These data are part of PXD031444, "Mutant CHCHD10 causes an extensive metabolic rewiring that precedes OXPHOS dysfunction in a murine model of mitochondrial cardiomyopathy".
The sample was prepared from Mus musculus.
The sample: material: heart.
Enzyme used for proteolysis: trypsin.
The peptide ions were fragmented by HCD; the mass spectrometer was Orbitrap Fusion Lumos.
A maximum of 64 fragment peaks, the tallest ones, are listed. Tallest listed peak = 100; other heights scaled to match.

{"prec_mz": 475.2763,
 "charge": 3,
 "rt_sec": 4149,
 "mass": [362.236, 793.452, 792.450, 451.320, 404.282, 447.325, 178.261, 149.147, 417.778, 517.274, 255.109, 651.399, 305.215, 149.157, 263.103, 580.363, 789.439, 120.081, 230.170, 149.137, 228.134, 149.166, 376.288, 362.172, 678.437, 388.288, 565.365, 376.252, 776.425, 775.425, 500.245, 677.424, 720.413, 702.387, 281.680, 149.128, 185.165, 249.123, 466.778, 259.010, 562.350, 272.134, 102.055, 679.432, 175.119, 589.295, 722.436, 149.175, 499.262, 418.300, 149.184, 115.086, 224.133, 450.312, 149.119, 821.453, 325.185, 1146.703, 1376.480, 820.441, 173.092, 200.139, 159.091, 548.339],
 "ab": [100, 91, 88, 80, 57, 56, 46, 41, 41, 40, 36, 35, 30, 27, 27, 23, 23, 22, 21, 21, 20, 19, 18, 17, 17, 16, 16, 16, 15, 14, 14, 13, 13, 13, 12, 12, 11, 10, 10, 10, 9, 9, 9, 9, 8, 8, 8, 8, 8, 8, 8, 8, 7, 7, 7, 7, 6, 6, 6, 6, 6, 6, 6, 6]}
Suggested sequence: FDVINLAAEK(+304.21) (high)
Mods: a TMTpro tag on K10
Formula: C59[13C]7H107N13[15N]2O19
Mass error: +1.9 ppm
Matched intensity: 22%
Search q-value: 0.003
Measured neutral mass: 1422.807 Da
Residues whose order the peaks leave open: F1-D2, I4-N5
Marked peaks: 102.055 imm(E), 120.081 imm(F), 263.103 b2+, 281.680 y2-H2O++, 305.215 whole tag, 362.172 b3+, 451.320 y1+, 562.350 y2-H2O+, 580.363 y2+, 589.295 b5+, 651.399 y3+, 702.387 b6+, 722.436 y4+